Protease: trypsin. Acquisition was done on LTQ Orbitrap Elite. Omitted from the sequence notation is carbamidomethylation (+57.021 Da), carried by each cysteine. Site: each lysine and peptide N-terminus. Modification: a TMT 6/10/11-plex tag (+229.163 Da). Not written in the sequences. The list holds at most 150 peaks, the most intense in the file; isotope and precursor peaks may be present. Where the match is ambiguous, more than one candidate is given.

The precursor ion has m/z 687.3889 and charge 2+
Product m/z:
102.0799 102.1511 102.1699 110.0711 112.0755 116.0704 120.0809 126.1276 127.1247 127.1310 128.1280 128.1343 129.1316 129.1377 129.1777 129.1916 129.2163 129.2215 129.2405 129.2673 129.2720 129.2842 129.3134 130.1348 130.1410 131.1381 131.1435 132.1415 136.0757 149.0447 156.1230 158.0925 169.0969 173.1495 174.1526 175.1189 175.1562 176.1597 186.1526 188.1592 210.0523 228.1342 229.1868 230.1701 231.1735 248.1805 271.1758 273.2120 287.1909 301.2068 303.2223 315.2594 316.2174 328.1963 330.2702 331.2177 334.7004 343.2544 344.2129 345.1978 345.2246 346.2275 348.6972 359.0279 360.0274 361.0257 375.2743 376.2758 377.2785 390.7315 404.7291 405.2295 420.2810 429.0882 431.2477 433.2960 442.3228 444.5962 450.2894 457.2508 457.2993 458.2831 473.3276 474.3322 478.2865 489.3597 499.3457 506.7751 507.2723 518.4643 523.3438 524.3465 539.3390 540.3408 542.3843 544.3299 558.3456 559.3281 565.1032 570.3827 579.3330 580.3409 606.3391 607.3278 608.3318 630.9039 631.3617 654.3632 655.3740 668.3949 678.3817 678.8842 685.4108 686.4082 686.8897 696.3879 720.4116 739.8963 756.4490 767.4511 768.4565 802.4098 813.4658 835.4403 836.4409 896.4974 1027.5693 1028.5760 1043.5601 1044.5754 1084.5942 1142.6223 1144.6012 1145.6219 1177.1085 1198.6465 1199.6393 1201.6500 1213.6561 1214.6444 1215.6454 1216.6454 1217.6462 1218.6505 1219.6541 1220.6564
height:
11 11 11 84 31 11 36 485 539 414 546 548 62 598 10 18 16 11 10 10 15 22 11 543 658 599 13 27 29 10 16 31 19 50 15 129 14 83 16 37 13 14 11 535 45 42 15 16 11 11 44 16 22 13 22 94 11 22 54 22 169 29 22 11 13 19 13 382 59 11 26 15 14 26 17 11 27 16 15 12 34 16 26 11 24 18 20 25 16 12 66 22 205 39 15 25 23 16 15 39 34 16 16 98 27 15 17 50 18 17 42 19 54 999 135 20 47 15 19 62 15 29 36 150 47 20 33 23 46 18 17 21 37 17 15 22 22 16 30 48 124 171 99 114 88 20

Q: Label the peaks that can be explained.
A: [(376.2758, "y1"), (539.3390, "y2"), (654.3632, "y3"), (767.4511, "y4"), (896.4974, "y5"), (1043.5601, "y6"), (331.2177, "b1"), (478.2865, "b2"), (607.3278, "b3"), (720.4116, "b4"), (835.4403, "b5"), (303.2223, "a1"), (450.2894, "a2"), (579.3330, "a3"), (678.3817, "p-H2O²⁺"), (120.0809, "immonium F"), (136.0757, "immonium Y"), (230.1701, "intact tag"), (126.1276, "reporter ion"), (127.1247, "reporter ion"), (127.1310, "reporter ion"), (128.1280, "reporter ion"), (128.1343, "reporter ion"), (129.1316, "reporter ion"), (129.1377, "reporter ion"), (130.1348, "reporter ion"), (130.1410, "reporter ion"), (131.1381, "reporter ion"), (131.1435, "reporter ion"), (132.1415, "reporter ion+i"), (231.1735, "intact tag+i"), (377.2785, "y1+i"), (540.3408, "y2+i"), (580.3409, "a3+i"), (608.3318, "b3+i"), (678.8842, "p-H2O²⁺+i"), (768.4565, "y4+i"), (836.4409, "b5+i")]

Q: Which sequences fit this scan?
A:
1) TFELDYK - confident, 99%

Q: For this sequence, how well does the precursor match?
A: Referenced to the computed m/z of 687.3895, the error is -0.8 ppm.

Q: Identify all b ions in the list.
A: b1, b2, b3, b4 and b5.

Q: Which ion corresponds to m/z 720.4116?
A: For m/z 720.4116, the assignment is b4: the first 4 residues (TFEL), charge 1+.